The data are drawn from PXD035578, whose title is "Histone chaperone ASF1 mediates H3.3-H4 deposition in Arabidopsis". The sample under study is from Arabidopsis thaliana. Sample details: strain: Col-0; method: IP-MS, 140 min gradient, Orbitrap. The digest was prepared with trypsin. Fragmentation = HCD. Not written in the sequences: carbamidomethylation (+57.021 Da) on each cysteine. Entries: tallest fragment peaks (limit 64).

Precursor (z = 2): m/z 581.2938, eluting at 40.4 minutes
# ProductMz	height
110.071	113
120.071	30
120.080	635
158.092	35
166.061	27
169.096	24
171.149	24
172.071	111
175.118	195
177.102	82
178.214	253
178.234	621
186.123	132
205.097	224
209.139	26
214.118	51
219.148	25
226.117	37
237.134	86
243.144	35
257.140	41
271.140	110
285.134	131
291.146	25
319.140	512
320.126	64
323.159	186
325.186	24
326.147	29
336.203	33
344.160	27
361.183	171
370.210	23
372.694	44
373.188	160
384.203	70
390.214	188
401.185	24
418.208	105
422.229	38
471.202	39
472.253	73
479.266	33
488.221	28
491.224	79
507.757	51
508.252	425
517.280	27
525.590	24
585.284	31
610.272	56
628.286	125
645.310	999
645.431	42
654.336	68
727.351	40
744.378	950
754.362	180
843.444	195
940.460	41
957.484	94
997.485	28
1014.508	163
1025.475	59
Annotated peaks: 175.118 = y1 +R; 361.183 = y3 +GE; 508.252 = y4 +F; 645.310 = y5 +H; 323.159 = y5 2+; 744.378 = y6 +V; 372.694 = y6 2+; 843.444 = y7 +V; 422.229 = y7 2+; 957.484 = y8 +N; 1014.508 = y9 +G; 507.757 = y9 2+; 205.097 = b2 +FG; 319.140 = b3 +N; 418.208 = b4 +V; 517.280 = b5 +V; 654.336 = b6 +H; 158.092 = y1-NH3; 344.160 = y3-NH3; 491.224 = y4-NH3; 628.286 = y5-NH3; 727.351 = y6-NH3; 940.460 = y8-NH3; 997.485 = y9-NH3; 401.185 = b4-NH3; 177.102 = a2; 291.146 = a3; 390.214 = a4; 172.071 = GN internal; 186.123 = NV-CO internal; 209.139 = VH-CO internal; 214.118 = NV internal; 237.134 = VH internal; 257.140 = HF-CO internal; 271.140 = GNV internal; 285.134 = HF internal; 336.203 = VVH internal; 370.210 = GNVV internal; 384.203 = VHF internal; 471.202 = HFGE internal; 110.071 = imm H; 120.080 = imm F
Proposed peptide: FGNVVHFGER, confident, 99%
Modified residues: none | Calculated mass: 1160.5727 Da | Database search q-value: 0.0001 | Residues the ladder does not order: G8-E9